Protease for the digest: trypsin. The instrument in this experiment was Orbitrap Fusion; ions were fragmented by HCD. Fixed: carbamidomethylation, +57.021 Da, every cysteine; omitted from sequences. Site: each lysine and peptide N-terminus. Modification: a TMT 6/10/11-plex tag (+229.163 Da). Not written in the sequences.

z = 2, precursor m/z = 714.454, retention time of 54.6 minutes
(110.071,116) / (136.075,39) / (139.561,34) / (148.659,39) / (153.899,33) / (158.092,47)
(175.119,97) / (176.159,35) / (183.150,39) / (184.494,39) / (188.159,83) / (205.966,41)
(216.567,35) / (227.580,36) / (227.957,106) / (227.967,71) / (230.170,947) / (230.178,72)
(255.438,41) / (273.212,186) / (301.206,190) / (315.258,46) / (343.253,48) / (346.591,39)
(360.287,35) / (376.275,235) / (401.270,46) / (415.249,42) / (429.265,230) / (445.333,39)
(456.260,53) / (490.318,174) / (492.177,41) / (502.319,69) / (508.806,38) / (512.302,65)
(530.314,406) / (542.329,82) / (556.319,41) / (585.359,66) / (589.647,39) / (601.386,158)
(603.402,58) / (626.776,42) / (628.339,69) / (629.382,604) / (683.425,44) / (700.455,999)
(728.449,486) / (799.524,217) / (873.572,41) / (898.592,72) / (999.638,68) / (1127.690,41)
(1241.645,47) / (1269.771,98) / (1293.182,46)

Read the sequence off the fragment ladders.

Precursor m/z = 714.454, charge = 2+, neutral mass = 1426.893 Da.

y ions read from the C-terminal end; the starting point is water plus a proton (19.018):
y1 376.275: +357.257 = K(+229.16)
y2 490.318: +114.043 = N
y3 603.402: +113.084 = L/I
y4 700.455: +97.053 = P
y5 799.524: +99.069 = V
y6 898.592: +99.068 = V
y7 999.638: +101.046 = T
y8 1127.690: +128.052 = Q
Going from the last y ion to the whole peptide (MH+): 300.21 = A with the terminal +229.16

The b ladder begins at 1.007 (a proton) and is read from the N-terminus:
b1 301.206: +300.199 = A with the terminal +229.16
b2 429.265: +128.059 = Q
b3 530.314: +101.049 = T
b4 629.382: +99.068 = V
b5 728.449: +99.067 = V

The match is AQTVVPLNK (calculated mass 1426.891 Da). The masses do not tell L from I, so that choice is not read from the ladders.

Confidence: 0.99
Ions assigned:
ion	m/z
tag ion	230.17
a1	273.21
b1	301.21
y1	376.28
a2	401.27
b2	429.27
y2	490.32
a3	502.32
b3-18	512.30
b3	530.31
a4	601.39
y3	603.40
b4	629.38
y4-17	683.43
y4	700.46
b5	728.45
y5	799.52
y6	898.59
y7	999.64
y8	1127.69